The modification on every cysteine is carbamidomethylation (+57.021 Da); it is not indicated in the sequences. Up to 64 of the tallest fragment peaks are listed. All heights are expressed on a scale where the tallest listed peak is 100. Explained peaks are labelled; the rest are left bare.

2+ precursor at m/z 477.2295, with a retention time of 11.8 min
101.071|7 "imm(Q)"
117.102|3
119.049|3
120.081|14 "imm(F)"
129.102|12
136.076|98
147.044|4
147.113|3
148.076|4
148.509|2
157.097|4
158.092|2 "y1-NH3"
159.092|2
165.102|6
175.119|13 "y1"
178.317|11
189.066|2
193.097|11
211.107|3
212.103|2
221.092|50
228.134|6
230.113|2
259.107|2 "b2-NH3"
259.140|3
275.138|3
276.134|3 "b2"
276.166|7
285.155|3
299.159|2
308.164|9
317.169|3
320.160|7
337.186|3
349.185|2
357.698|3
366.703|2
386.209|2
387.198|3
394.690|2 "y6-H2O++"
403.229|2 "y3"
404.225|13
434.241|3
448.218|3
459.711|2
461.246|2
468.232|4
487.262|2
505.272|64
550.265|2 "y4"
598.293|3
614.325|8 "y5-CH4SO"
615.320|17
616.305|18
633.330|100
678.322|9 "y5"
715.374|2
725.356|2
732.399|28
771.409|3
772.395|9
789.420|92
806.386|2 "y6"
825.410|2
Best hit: FQQM[Oxidation]VER (0.90)
PTMs: oxidation on M4; Chemical formula: C40H64N12O13S; Calculated mass: 952.4437 Da; Error: +0.8 ppm; Bond coverage: 5 of 6; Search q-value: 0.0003; Neutral mass: 952.444 Da; Residues the ladder does not order: V5-E6
Another precursor seems to contribute: YGVQTQTR, 2+, precursor 476.75. Ions: 221.092 b2, 276.166 y2, 320.160 b3, 404.225 y3, 448.218 b4, 505.272 y4, 633.330 y5, 732.399 y6, 789.420 y7

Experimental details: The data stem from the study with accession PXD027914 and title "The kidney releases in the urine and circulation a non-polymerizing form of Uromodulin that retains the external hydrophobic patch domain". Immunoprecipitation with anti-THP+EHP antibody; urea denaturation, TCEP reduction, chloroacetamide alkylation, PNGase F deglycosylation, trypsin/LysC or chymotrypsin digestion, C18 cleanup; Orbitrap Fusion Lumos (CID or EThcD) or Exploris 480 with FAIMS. Protein digestion was performed with trypsin. Fragmentation was carried out by HCD.